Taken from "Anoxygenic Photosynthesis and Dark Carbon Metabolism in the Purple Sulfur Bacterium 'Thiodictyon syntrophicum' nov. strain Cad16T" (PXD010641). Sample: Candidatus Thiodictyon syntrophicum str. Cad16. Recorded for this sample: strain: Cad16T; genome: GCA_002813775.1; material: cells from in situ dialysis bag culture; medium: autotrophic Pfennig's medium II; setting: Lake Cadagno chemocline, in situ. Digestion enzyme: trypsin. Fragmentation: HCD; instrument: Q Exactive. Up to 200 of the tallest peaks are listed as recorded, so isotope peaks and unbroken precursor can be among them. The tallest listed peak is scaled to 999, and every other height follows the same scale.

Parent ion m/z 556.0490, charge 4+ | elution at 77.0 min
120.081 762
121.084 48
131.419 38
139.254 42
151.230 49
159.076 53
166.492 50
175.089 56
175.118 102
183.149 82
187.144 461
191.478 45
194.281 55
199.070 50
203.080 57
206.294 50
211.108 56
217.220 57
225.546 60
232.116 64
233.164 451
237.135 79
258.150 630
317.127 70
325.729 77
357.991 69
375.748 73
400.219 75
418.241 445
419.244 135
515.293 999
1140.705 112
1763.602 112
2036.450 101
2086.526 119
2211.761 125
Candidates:
  TLNAMAAGQVLHVIATDPGSVR (0.60)
  anything else (0.40)
Precursor neutral mass: 2220.167 Da
Fragment ions:
175.118	y1+
187.144	a2+
237.135	int HV
258.150	y5++
317.127	int NAM
400.219	b4+
418.241	y4+
419.244	y4+ isotope
515.293	y5+